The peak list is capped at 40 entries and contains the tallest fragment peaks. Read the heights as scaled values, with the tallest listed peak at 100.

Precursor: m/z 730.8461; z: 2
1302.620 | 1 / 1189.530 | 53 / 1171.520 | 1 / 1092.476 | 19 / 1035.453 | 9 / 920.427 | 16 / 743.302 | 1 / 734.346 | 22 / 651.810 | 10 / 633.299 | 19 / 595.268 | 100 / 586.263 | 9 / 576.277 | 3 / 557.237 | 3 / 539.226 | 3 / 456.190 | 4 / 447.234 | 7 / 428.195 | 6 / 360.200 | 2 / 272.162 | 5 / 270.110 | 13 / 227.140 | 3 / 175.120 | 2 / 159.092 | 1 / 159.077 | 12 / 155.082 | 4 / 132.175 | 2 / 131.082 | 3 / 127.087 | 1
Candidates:
1) SALPGDWTGESGQR (prob. 0.99)
Modified residues: none | Formula: C61H93N19O23 | Calculated mass: 1459.6692 Da | Mass error: +5.8 ppm | Intensity explained: 95% | Cleavages seen: 11 of 13 | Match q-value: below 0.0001 | Source protein: RsbT co-antagonist protein RsbRD, N-terminal domain (DEACI_0671, A0A8S0WED7) | Protein positions: 106-119 | Taxon: Acididesulfobacillus acetoxydans | Precursor neutral mass: 1459.678 Da | Residues the ladder does not order: S1-A2, G12-Q13
Peak labels: {"595.27": "y11++", "1189.53": "y11+", "734.35": "y7+", "1092.48": "y10+", "633.30": "y6+", "920.43": "y8+", "270.11": "internal PGD", "159.08": "b2+", "651.81": "y12++", "1035.45": "y9+", "586.26": "y11-H2O++", "447.23": "y4+", "272.16": "b3+", "456.19": "internal PGDW", "155.08": "internal PG", "131.08": "a2+", "557.24": "internal PGDWT", "576.28": "y5+", "175.12": "y1+", "360.20": "y3+", "1171.52": "y11-H2O+", "127.09": "internal PG-CO", "1302.62": "y12+", "159.09": "W immonium"}

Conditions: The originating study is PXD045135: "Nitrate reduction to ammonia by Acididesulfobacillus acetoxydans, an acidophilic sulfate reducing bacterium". The origin of the sample is Acididesulfobacillus acetoxydans. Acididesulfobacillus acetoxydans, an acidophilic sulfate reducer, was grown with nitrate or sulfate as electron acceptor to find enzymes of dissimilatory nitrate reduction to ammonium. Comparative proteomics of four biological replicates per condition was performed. Recorded for this sample: strain: DSM 29876; material: cells; medium: anoxic basal medium with glycerol and yeast extract; time: mid-exponential phase; treatment: nitrate as electron acceptor (20 mM nitrate). The proteins were cleaved with trypsin. Peptides were fragmented with HCD and the spectra were recorded on Orbitrap Exploris 480.